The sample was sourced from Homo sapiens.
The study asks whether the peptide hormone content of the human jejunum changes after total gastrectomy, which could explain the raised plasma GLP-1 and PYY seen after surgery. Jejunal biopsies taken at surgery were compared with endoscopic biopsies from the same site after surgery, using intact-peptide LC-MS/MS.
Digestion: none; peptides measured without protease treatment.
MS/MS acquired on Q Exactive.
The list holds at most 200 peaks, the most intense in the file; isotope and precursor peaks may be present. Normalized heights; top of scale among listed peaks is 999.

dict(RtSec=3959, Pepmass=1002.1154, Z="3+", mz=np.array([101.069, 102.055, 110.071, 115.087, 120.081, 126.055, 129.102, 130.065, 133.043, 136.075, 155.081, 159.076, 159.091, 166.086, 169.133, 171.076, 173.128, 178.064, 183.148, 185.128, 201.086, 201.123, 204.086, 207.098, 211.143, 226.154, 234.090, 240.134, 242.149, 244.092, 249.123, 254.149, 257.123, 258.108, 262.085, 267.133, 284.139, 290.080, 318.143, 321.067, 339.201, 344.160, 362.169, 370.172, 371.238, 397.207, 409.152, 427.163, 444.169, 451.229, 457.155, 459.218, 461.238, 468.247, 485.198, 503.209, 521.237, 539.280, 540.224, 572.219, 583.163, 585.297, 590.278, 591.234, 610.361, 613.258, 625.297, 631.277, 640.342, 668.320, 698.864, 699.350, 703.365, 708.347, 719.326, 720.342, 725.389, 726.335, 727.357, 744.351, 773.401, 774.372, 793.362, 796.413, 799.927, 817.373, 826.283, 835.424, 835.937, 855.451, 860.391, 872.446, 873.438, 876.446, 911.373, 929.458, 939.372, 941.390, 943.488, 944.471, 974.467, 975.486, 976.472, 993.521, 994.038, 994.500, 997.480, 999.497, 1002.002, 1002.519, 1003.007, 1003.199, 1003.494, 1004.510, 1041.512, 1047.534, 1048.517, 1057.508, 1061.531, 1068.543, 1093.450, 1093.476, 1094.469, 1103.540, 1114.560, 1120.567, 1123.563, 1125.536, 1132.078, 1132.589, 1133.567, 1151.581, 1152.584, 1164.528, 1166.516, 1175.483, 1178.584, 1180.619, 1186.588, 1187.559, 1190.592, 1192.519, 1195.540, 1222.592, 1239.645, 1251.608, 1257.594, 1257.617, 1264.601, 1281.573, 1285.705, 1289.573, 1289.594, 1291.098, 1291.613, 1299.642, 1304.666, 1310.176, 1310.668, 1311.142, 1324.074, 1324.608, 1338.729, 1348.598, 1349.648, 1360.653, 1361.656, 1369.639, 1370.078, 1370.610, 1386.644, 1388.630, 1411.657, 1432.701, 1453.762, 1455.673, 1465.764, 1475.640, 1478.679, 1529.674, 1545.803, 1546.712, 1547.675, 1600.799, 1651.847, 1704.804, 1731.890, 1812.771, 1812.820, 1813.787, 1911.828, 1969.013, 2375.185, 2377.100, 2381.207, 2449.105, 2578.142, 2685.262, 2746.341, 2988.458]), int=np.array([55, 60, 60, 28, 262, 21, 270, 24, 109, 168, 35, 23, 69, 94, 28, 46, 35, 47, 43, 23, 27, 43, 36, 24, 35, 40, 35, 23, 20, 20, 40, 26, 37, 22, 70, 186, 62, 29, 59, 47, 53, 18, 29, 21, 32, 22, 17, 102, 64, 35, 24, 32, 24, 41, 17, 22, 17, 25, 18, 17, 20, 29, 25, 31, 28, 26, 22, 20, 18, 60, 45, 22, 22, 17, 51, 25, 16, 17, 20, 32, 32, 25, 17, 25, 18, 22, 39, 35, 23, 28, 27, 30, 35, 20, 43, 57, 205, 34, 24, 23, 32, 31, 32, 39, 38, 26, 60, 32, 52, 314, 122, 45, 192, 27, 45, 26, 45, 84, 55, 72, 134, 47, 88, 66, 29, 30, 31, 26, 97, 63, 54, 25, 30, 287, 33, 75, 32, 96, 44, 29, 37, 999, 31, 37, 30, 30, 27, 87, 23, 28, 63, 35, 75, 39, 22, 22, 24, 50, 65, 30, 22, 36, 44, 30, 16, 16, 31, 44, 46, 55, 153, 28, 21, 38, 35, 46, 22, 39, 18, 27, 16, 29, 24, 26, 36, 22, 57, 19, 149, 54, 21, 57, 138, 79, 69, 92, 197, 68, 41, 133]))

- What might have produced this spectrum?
  C[+57.0215]C[+57.0215]FDSRIPGVPWC[+57.0215]FKPLQEAEC[+57.0215]TF
Estimated probability: 99%

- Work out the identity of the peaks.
  166.086 y1+
267.133 y2+
427.163 y3+
1094.469 y9+
1222.592 y10+
1369.639 y11+
1529.674 y12+
1812.820 y14+
321.067 b2+
583.163 b4+
826.283 b6+
939.372 b7+
1093.450 b9+
1192.519 b10+
1289.573 b11+
1475.640 b12+
2449.105 b20+
2578.142 b21+
1289.594 b21++
249.123 y2-H2O+
409.152 y3-H2O+
1175.483 b10-NH3+
133.043 a1+
1164.528 a10+
155.081 int PG
183.148 int IP-CO
201.086 int EA
211.143 int IP
226.154 int KP
234.090 int C[+57.0215]T-CO
242.149 int LQ
254.149 int PGV
258.108 int QE
262.085 int C[+57.0215]T
284.139 int PW
290.080 int EC[+57.0215]
339.201 int PLQ
444.169 int PWC[+57.0215]
539.280 int PLQEA
591.234 int PWC[+57.0215]F
668.320 int PLQEAE
719.326 int PWC[+57.0215]FK
101.069 immonium Q
102.055 immonium E
120.081 immonium F
159.091 immonium W

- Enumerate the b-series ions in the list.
  b2, b4, b6, b7, b9, b10, b11, b12, b20 and b21.

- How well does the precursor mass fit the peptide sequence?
  From the calculated m/z, 1002.1131, an error of +2.2 ppm follows.

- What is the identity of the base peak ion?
  Peak m/z 1192.519 -> b10+: the first 10 residues (CCFDSRIPGV), charge 1+.